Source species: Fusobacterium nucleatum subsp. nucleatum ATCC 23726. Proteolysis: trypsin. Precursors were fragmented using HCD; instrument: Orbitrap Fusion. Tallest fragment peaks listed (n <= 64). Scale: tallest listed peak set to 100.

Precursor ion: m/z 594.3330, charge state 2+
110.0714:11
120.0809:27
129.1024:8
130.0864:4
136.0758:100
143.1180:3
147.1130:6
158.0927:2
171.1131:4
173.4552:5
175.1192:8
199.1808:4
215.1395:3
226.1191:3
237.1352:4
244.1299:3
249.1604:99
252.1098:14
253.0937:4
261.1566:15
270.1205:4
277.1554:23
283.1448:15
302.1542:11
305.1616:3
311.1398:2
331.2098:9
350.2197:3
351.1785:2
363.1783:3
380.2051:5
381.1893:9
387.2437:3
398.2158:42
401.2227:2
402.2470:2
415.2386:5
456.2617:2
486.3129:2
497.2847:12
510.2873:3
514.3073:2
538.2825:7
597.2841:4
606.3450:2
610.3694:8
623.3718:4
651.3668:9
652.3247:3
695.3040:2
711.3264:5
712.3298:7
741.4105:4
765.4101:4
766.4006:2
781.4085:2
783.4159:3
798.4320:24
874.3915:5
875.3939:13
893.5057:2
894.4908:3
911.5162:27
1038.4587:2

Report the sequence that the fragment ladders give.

With a charge of 2+, the precursor at m/z 594.3330 amounts to 1186.651 Da as a neutral molecule.

For the y series, read from the C-terminus and start from water plus a proton (19.018):
y1 147.1130: +128.0952 = K
y2 261.1566: +114.0436 = N
y3 398.2158: +137.0592 = H
y4 497.2847: +99.0689 = V
y5 610.3694: +113.0847 = L/I
y6 741.4105: +131.0411 = M
y7 798.4320: +57.0215 = G
y8 911.5162: +113.0842 = L/I
Spacing between the final y ion and MH+: 276.14 = maybe L/I + Y; order not shown

These singly charged ions give only part of the sequence: [276.14]LGMLVHNK. I and L are not distinguished.

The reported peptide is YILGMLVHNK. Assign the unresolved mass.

276.14 = YI (calculated 276.147)
Total: 1186.653 Da calculated, 1186.651 Da from the precursor.

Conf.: 0.99
Peak labels: 136.0758 Imm-Y, 249.1604 a2, 398.2158 y3, 911.5162 y8, 798.4320 y7, 277.1554 b2, 261.1566 y2, 252.1098 internal-HN, 497.2847 y4, 110.0714 Imm-H, 302.1542 internal-LGM, 381.1893 y3-NH3, 129.1024 y1-H2O, 610.3694 y5, 147.1130 y1, 415.2386 internal-ILGM, 380.2051 y3-H2O, 741.4105 y6, 237.1352 internal-VH, 171.1131 internal-LG, 130.0864 y1-NH3, 143.1180 internal-LG-CO, 244.1299 y2-NH3, 894.4908 y8-NH3, 350.2197 internal-LVH, 401.2227 internal-GMLV, 781.4085 y7-NH3, 351.1785 internal-VHN, 456.2617 y8^2